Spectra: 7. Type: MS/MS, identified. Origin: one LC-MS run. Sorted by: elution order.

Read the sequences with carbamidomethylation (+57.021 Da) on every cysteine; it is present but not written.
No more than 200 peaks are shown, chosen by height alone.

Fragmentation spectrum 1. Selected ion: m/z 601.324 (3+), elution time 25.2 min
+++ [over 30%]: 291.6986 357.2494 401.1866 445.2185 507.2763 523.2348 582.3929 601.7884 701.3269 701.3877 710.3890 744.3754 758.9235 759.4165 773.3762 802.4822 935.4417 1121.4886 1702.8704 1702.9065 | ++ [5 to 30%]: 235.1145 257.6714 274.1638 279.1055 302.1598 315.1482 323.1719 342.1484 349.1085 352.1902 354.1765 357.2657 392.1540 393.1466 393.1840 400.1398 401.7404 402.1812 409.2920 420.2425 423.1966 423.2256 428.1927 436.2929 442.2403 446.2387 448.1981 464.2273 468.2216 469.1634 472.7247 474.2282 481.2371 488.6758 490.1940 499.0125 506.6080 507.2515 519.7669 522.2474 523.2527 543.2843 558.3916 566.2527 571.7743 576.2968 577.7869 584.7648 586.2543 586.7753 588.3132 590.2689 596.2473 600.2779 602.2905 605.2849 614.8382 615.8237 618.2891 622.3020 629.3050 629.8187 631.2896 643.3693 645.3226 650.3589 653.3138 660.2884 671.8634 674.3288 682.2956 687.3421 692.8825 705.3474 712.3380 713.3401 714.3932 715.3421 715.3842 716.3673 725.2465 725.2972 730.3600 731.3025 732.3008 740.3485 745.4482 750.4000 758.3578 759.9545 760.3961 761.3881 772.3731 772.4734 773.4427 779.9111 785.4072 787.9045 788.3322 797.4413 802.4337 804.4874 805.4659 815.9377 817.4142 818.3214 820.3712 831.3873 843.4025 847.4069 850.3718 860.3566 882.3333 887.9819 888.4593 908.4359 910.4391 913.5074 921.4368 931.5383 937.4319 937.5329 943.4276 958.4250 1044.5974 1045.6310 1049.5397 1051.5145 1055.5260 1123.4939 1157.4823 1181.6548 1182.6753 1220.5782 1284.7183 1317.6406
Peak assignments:
mz,ion
357.25,y3
582.39,y5
291.70,y5++
745.45,y6
802.48,y7
401.74,y7++
931.54,y8
1044.60,y9
1181.65,y10
710.39,y12++
758.92,y13++
1702.91,y15
758.36,b7
1220.58,b11
1317.64,b12
913.51,y8-H2O
701.39,y12-H2O++
750.40,y13-NH3++
740.35,b7-H2O
730.36,a7
436.29,int PKPL
446.24,int GYPK
481.24,int THLE
Matches:
  VGEPHTHLEGYPKPLK (almost certain)
Cleavages seen: 11 of 15

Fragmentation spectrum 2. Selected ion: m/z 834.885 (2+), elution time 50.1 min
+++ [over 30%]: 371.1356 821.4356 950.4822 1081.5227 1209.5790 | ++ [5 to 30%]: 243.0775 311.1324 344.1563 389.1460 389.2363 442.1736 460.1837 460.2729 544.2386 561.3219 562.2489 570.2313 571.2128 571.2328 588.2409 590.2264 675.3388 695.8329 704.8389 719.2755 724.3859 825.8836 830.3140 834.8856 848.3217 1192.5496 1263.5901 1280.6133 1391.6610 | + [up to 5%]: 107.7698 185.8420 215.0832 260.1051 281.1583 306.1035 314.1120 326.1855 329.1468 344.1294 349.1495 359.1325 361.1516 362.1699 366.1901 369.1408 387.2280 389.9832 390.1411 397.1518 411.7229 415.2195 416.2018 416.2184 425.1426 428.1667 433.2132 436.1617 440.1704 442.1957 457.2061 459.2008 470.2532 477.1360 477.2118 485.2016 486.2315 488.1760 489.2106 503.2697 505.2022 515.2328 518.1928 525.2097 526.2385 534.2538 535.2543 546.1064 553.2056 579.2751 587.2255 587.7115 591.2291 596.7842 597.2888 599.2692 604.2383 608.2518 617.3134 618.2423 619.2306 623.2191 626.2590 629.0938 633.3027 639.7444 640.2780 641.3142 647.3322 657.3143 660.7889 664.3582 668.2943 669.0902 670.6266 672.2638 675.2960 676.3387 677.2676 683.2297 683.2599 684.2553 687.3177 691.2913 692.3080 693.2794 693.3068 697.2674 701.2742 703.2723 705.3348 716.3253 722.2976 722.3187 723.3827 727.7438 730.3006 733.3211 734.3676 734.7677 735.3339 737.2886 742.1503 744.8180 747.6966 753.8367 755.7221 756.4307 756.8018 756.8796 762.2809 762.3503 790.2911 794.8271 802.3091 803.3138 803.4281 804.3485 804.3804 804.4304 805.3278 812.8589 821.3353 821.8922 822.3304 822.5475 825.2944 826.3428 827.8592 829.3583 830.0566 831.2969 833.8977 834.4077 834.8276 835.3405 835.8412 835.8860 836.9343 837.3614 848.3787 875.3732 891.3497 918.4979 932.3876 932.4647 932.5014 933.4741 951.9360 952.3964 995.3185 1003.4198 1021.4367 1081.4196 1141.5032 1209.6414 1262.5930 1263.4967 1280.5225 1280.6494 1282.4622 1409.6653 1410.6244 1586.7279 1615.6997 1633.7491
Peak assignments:
mz,ion
389.24,y3
460.27,y4
561.32,y5
724.39,y6
821.44,y7
950.48,y8
1081.52,y9
1209.58,y10
1280.61,y11
704.84,y12++
389.15,b3
460.18,b4
588.24,b5
719.28,b6
848.32,b7
1280.52,b11
803.43,y7-H2O
932.46,y8-H2O
1192.55,y10-NH3
596.78,y10-NH3++
1262.59,y11-H2O
1263.59,y11-NH3
1391.66,y12-NH3
695.83,y12-H2O++
243.08,b2-H2O
371.14,b3-H2O
442.17,b4-H2O
570.23,b5-H2O
571.21,b5-NH3
701.27,b6-H2O
830.31,b7-H2O
831.30,b7-NH3
1263.50,b11-NH3
361.15,a3
691.29,a6
825.88,parent-H2O++
834.89,parent++
260.11,int MQ
344.16,int PYT-H2O
362.17,int PYT
415.22,int TAEI
459.20,int MQAQ
562.25,int PYTAE
571.23,b5-H2O isotope
597.29,y10-NH3++ isotope
705.33,y12++ isotope
804.43,y7-H2O isotope
933.47,y8-H2O isotope
Matches:
  EMQAQMEPYTAEIK (almost certain)
Cleavages seen: 10 of 13

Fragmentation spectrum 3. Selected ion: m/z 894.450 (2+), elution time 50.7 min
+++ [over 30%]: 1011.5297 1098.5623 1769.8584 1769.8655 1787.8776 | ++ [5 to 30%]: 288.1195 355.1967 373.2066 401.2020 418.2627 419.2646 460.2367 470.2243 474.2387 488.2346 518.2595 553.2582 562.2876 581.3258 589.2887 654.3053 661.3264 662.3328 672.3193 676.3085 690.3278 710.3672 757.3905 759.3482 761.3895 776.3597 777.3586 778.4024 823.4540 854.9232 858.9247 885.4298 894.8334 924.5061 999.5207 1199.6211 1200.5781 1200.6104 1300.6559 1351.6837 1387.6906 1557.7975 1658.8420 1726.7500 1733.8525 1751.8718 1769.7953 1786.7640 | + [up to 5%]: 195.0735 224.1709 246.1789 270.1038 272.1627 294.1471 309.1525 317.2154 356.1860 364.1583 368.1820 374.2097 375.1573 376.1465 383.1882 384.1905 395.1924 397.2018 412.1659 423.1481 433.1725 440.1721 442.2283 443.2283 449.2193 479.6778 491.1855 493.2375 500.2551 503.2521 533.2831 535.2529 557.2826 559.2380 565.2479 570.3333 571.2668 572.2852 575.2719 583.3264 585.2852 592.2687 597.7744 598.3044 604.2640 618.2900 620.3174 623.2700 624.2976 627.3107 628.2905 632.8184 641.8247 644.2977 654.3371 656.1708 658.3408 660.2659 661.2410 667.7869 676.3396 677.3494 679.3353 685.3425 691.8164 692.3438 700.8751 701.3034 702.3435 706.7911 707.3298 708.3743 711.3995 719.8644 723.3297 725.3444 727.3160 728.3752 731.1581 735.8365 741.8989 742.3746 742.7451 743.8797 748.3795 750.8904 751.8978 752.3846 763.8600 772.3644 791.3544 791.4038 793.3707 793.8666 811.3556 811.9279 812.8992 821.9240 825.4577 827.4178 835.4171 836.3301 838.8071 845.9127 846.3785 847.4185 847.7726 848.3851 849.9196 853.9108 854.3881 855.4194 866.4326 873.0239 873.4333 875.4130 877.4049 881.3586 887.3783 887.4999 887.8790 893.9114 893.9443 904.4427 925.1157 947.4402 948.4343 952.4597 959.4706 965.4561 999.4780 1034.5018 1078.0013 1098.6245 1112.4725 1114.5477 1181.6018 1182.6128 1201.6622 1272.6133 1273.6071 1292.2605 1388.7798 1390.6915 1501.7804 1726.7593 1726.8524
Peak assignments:
mz,ion
246.18,y2
317.22,y3
418.26,y4
581.33,y5
710.37,y6
823.45,y7
924.51,y8
1011.53,y9
1098.56,y10
1199.62,y11
1300.66,y12
1387.69,y13
750.89,y14++
1557.80,y15
1658.84,y16
288.12,b3
401.20,b4
488.23,b5
589.29,b6
690.33,b7
1181.60,y11-H2O
641.82,y12-H2O++
685.34,y13-H2O++
742.37,y14-NH3++
270.10,b3-H2O
383.19,b4-H2O
470.22,b5-H2O
571.27,b6-H2O
672.32,b7-H2O
759.35,b8-H2O
846.38,b9-H2O
947.44,b10-H2O
373.21,a4
460.24,a5
662.33,a7
885.43,parent-H2O++
1787.88,parent
374.21,a4 isotope
384.19,b4-H2O isotope
1182.61,y11-H2O isotope
Matches:
  ETGLSTTSSTLEYTAVK (almost certain)
Cleavages seen: 15 of 16

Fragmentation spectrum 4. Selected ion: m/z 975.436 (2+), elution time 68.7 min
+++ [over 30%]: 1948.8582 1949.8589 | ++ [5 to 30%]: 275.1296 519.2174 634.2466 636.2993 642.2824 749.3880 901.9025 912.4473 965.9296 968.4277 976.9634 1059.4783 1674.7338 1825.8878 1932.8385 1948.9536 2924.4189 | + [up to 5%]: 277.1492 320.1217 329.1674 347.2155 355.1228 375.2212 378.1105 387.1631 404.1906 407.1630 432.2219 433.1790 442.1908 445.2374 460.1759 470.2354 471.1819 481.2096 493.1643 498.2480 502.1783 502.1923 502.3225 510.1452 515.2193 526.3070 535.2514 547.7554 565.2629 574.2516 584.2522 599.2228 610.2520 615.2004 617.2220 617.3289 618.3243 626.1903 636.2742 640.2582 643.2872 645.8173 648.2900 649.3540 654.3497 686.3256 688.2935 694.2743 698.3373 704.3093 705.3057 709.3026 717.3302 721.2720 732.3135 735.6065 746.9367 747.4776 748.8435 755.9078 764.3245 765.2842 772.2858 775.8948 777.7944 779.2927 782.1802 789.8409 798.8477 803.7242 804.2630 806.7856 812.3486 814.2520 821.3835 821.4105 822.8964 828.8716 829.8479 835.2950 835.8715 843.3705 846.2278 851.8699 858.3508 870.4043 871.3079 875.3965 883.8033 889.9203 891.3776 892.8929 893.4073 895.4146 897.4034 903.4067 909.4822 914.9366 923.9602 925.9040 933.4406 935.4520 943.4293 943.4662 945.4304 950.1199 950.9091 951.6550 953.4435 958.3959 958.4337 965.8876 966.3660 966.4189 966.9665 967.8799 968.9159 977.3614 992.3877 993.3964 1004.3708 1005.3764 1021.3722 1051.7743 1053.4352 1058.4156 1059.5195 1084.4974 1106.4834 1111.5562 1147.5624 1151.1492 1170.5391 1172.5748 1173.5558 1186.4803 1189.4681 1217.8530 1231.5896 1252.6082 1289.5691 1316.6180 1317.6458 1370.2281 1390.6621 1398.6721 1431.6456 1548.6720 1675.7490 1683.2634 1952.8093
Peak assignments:
mz,ion
375.22,y3
535.25,y4
636.30,y5
749.39,y6
912.45,y7
1059.48,y8
1172.57,y9
1316.62,y11
1431.65,y12
1674.73,y14
901.90,y15++
404.19,b3
519.22,b4
634.25,b5
721.27,b6
891.38,b8
895.41,y7-NH3
828.87,y14-H2O++
892.89,y15-H2O++
387.16,b3-NH3
502.19,b4-NH3
617.22,b5-NH3
1021.37,b9-NH3
943.43,parent-CH4SO++
966.42,parent-H2O++
1949.86,parent
481.21,int GLM(+15.99)Y
1675.75,y14 isotope
Matches:
  FQQDDSGLM(+15.99)YITCDLK (almost certain)
Cleavages seen: 13 of 15

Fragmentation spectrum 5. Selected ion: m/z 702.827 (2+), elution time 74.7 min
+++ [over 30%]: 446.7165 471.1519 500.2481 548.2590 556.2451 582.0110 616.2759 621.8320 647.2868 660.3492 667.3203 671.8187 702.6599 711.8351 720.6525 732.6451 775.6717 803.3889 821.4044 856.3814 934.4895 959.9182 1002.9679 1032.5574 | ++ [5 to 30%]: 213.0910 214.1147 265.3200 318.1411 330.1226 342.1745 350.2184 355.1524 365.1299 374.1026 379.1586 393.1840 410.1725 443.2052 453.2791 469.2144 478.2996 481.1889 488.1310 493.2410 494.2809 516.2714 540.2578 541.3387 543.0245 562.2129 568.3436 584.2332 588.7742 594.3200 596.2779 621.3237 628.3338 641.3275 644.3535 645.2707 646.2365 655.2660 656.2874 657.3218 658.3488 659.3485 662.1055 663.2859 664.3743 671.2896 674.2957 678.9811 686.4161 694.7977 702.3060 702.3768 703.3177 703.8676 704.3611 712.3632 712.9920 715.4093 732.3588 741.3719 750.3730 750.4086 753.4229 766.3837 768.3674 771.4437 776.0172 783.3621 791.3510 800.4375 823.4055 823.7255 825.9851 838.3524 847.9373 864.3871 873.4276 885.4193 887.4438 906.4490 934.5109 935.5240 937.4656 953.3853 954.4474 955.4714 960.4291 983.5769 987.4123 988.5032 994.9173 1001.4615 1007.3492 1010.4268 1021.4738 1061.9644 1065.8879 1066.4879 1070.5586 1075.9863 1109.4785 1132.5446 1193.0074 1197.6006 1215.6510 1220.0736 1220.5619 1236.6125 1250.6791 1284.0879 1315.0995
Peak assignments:
mz,ion
621.32,y5
750.37,y6
821.40,y7
934.49,y8
516.27,y9++
374.10,b3
471.15,b4
584.23,b5
655.27,b6
732.36,y6-H2O
803.39,y7-H2O
Matches:
  (-17.03)-QM(+15.99)DPLAEELMTK (highly likely)
Cleavages seen: 5 of 11

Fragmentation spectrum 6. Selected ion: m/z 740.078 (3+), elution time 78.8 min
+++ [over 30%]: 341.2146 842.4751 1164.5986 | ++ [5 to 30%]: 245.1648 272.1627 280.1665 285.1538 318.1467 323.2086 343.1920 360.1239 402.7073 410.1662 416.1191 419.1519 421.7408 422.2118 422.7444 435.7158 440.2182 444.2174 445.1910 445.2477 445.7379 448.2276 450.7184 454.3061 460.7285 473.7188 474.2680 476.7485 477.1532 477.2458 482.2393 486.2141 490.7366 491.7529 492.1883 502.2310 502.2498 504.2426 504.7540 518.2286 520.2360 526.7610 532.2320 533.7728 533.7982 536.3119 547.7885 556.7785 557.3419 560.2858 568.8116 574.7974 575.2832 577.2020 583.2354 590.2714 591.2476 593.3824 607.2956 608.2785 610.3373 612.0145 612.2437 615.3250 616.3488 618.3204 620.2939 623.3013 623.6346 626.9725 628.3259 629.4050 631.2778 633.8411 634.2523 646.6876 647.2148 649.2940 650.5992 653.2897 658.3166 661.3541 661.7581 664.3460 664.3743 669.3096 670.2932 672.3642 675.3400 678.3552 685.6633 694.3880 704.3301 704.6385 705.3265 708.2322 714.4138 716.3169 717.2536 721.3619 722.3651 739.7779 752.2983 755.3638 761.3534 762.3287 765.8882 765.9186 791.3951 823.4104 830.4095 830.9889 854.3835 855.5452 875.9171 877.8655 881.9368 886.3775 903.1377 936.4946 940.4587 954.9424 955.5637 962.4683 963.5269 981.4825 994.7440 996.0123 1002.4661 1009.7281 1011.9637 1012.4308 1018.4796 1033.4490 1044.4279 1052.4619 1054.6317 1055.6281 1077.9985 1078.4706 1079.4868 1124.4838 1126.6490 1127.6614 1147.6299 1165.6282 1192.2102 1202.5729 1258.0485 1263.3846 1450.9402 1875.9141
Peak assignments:
mz,ion
341.21,y3
454.31,y4
842.48,y8
421.74,y8++
955.56,y9
1054.63,y10
608.28,b6
721.36,b7
1164.60,b12
765.92,b16++
323.21,y3-H2O
492.19,b5-NH3
590.27,b6-H2O
591.25,b6-NH3
704.33,b7-NH3
402.71,b8-H2O++
962.47,b10-H2O
318.15,int PGY
722.37,b7 isotope
1055.63,y10 isotope
Matches:
  QHDAGVLTTGLAVLPGYAIPPK (highly likely)
Cleavages seen: 8 of 21

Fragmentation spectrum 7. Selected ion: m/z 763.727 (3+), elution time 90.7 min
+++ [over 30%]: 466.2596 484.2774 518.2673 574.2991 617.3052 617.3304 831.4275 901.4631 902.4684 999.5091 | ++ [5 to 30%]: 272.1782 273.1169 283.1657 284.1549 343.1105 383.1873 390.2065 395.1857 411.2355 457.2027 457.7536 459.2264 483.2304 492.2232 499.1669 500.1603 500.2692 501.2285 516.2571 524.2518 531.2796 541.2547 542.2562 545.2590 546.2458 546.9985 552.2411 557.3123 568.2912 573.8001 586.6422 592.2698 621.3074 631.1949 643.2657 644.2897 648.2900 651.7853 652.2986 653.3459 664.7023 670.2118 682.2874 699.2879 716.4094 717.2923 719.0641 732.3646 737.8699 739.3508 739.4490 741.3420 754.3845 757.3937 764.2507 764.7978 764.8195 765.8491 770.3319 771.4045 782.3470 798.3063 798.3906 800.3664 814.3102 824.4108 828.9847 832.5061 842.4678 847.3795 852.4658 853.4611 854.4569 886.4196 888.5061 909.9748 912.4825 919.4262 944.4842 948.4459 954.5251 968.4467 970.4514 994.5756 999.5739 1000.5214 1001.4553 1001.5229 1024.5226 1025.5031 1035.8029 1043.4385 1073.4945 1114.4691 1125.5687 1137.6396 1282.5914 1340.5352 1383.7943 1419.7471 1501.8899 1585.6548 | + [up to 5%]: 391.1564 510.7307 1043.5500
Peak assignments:
mz,ion
390.21,y4
518.27,y5
617.33,y6
716.41,y7
831.43,y8
999.51,y10
500.27,y10++
573.80,y11++
273.12,b3
717.29,b7
501.23,y5-NH3
699.29,b7-H2O
1024.52,b10-H2O
1025.50,b10-NH3
1125.57,b11-H2O
383.19,int PADV
1000.52,y10 isotope
Matches:
  GNTLSEDVLLTFPADVVQGSAR (highly likely)
Cleavages seen: 9 of 21

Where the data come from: Cleaved with trypsin. The mass spectrometer used for acquisition was timsTOF Pro.